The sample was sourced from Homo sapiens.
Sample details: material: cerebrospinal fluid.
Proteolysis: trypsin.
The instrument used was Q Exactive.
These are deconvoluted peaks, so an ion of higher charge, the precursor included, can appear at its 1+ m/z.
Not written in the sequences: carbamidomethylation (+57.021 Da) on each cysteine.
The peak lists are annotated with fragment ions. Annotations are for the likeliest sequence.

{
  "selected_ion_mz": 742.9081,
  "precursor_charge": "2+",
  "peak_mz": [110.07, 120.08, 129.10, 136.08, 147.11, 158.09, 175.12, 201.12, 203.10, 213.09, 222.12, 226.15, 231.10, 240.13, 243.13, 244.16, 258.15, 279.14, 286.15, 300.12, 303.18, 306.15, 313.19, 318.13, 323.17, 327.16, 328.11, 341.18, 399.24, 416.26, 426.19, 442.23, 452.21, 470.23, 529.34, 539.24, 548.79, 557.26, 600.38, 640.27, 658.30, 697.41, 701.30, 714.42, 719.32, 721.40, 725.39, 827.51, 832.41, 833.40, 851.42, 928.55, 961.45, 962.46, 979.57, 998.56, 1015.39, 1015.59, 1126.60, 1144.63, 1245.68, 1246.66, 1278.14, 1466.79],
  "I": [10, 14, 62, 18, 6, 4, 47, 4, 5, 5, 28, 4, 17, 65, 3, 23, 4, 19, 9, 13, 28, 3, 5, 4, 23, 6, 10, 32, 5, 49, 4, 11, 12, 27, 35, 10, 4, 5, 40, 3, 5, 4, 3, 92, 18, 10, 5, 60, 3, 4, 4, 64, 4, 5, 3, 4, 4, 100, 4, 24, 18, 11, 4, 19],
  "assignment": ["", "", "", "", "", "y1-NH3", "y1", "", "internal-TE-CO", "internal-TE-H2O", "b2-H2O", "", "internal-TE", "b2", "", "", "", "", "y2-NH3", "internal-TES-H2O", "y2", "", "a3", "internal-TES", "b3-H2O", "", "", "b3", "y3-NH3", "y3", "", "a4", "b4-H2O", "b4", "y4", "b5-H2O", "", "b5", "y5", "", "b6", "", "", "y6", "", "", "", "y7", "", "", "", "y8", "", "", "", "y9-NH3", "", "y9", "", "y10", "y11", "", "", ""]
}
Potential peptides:
1) [-17.0265]-QKTESTLNALLQR [secure]
Elemental formula: C63H109N19O22; Theoretical neutral mass: 1483.7995 Da; Precursor mass error: +1.5 ppm; Matched intensity: 74%; Backbone bonds with an ion: 11 of 12; From protein: Neuronal pentraxin-2 (NPTX2, P47972); Position in protein: 196-208; Measured neutral mass: 1483.802 Da; Residues the ladder does not order: Q1-K2